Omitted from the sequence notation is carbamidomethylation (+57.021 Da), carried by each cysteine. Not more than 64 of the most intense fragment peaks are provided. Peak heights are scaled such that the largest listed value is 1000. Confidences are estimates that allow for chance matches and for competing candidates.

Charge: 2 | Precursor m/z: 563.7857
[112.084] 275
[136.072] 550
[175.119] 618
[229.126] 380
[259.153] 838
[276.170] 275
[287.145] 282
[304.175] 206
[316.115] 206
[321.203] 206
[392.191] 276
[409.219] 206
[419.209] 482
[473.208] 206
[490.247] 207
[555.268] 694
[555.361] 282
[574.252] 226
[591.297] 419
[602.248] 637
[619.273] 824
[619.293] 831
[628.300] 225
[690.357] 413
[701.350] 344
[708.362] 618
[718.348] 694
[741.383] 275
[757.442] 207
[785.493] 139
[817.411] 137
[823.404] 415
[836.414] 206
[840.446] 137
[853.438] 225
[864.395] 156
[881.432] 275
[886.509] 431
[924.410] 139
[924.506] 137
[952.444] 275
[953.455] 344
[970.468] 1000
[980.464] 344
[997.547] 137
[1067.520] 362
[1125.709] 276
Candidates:
#1 RFDAEVYAR, 99%
Modified residues: none
Chemical formula: C50H75N15O15
Matched intensity: 55%
Bonds covered: 8 of 8
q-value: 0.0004
Peak identities:
175.119	y1
229.126	y2-NH3
287.145	b2-NH3
304.175	b2
316.115	DAE internal
392.191	y3-NH3
409.219	y3
419.209	b3
473.208	b4-NH3
490.247	b4
555.268	prec-NH3²⁺
602.248	b5-NH3
619.293	b5
690.357	y6-H2O
708.362	y6
718.348	b6
823.404	y7
864.395	b7-NH3
881.432	b7
952.444	b8
953.455	y8-NH3
970.468	y8

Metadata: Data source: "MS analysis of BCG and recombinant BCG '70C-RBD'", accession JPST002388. Conditions of this sample: organism: Mycobacterium bovis BCG; medium: Sauton medium; extract: SDS-PAGE gel band, in-gel trypsin digest. Proteins were subjected to digestion with trypsin. For these measurements the instrument was TripleTOF 5600.